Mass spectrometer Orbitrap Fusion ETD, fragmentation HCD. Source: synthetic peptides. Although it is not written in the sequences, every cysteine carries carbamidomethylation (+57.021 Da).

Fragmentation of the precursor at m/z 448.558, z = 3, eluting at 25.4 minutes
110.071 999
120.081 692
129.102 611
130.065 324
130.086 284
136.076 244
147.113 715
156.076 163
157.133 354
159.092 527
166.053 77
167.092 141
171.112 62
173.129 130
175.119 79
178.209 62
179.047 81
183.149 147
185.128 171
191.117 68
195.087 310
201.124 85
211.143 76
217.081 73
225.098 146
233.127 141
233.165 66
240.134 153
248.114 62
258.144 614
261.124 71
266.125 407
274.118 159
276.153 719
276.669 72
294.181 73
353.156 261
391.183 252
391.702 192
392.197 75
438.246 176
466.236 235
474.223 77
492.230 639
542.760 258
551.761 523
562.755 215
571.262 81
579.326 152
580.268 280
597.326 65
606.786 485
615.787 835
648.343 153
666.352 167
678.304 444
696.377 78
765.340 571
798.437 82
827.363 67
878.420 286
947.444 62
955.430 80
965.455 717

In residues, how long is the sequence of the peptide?
It has 12 residues.

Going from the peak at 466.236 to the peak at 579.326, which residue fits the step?
The spacing of 113.090 matches leucine or isoleucine (L/I), whose residue mass is 113.084.

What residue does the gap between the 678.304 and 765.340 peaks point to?
The gap amounts to 87.036; the matching residue is serine (S) at residue mass 87.032.

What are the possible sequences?
LAGHSLSWTDEK
Posterior probability: 0.99

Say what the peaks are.
147.11 y1+, 276.15 y2+, 391.18 y3+, 492.23 y4+, 678.30 y5+, 765.34 y6+, 878.42 y7+, 965.46 y8+, 551.76 y9++, 580.27 y10++, 615.79 y11++, 185.13 b2+, 466.24 b5+, 579.33 b6+, 666.35 b7+, 129.10 y1-H2O+, 130.09 y1-NH3+, 258.14 y2-H2O+, 130.07 y2-NH3++, 474.22 y4-H2O+, 947.44 y8-H2O+, 542.76 y9-H2O++, 571.26 y10-H2O++, 606.79 y11-H2O++, 648.34 b7-H2O+, 157.13 a2+, 438.25 a5+, 167.09 GH-CO internal, 173.13 SL-CO internal, 195.09 GH internal, 201.12 SL internal, 217.08 TD internal, 225.10 HS internal, 266.13 AGH internal, 274.12 SW internal, 353.16 AGHS internal, 110.07 H immonium, 159.09 W immonium